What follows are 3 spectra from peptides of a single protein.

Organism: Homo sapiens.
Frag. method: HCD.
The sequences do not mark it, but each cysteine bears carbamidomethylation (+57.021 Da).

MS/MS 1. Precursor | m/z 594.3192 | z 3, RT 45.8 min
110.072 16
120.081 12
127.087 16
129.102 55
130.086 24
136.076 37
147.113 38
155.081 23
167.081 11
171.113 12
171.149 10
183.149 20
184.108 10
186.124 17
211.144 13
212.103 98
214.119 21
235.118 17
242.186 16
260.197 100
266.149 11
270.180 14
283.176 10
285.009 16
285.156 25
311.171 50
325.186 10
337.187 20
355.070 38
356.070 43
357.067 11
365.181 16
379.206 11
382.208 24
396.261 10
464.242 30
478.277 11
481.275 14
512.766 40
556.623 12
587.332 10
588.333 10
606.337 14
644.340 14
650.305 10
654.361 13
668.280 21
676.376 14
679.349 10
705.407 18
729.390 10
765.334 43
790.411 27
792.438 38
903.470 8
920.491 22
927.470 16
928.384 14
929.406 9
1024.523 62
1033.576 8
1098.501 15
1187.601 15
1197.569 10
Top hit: IPNVAVYPHNGMIDLK (0.99)
Ions assigned: 147.11 = y1; 260.20 = y2; 676.38 = y6; 790.41 = y7; 927.47 = y8; 464.24 = y8^2; 1024.52 = y9; 512.77 = y9^2; 679.35 = y12^2; 556.62 = y15^3; 211.14 = b2; 325.19 = b3; 129.10 = y1-H2O; 130.09 = y1-NH3; 242.19 = y2-H2O; 183.15 = a2; 270.18 = internal VAV; 285.16 = internal NVA; 311.17 = internal PNV; 382.21 = internal PNVA; 481.28 = internal PNVAV; 644.34 = internal PNVAVY; 650.31 = internal PHNGMI; 110.07 = imm(H); 136.08 = imm(Y)

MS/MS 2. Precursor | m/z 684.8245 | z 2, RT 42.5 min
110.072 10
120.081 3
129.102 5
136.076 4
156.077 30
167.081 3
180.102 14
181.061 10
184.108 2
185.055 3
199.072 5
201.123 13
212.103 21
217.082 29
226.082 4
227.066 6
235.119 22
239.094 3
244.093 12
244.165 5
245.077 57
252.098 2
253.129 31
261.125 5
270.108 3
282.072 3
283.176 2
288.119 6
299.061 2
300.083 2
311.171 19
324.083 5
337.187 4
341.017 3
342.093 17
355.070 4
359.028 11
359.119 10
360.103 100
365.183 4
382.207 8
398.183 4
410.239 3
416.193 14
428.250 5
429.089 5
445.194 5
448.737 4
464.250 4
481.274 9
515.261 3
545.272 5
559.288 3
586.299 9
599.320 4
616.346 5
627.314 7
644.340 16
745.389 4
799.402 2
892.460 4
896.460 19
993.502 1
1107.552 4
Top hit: N(deam)EDIPNVAVYPH (0.99)
Ions assigned: 156.08 = y1; 253.13 = y2; 416.19 = y3; 515.26 = y4; 586.30 = y5; 799.40 = y7; 896.46 = y8; 448.74 = y8^2; 627.31 = y11^2; 245.08 = b2; 360.10 = b3; 235.12 = y2-H2O; 398.18 = y3-H2O; 1107.55 = y10-NH3; 227.07 = b2-H2O; 342.09 = b3-H2O; 217.08 = a2; 184.11 = internal PN-CO; 212.10 = internal PN; 261.13 = internal YP; 311.17 = internal PNV; 382.21 = internal PNVA; 481.27 = internal PNVAV; 644.34 = internal PNVAVY; 110.07 = imm(H); 136.08 = imm(Y)

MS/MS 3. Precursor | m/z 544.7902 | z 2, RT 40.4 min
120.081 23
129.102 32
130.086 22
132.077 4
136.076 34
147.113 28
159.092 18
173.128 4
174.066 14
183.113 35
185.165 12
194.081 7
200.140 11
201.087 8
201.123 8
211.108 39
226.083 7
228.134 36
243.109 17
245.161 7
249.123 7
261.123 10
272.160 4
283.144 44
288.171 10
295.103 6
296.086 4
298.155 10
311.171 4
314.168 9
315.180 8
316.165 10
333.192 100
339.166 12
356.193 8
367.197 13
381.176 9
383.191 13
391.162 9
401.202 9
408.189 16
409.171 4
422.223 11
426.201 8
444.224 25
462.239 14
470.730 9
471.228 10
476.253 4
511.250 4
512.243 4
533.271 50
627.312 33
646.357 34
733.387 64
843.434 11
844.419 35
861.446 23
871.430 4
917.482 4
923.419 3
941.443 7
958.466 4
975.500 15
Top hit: LNQSLAEWK (0.99)
Ions assigned: 147.11 = y1; 333.19 = y2; 462.24 = y3; 533.27 = y4; 646.36 = y5; 733.39 = y6; 367.20 = y6^2; 861.45 = y7; 228.13 = b2; 356.19 = b3; 129.10 = y1-H2O; 130.09 = y1-NH3; 315.18 = y2-H2O; 316.17 = y2-NH3; 444.22 = y3-H2O; 843.43 = y7-H2O; 844.42 = y7-NH3; 422.22 = y7-H2O^2; 958.47 = y8-NH3; 211.11 = b2-NH3; 339.17 = b3-NH3; 426.20 = b4-NH3; 200.14 = a2; 173.13 = internal SL-CO; 183.11 = internal SL-H2O; 201.09 = internal AE; 201.12 = internal SL; 243.11 = internal NQ; 272.16 = internal SLA; 401.20 = internal SLAE; 159.09 = imm(W)

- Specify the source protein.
  Sodium/potassium-transporting ATPase subunit beta-3 (ATP1B3, P54709).

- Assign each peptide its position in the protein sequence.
  LNQSLAEWK (9-17), NEDIPNVAVYPH (195-206), IPNVAVYPHNGMIDLK (198-213).

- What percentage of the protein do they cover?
  10%, that is 28 of 279 residues.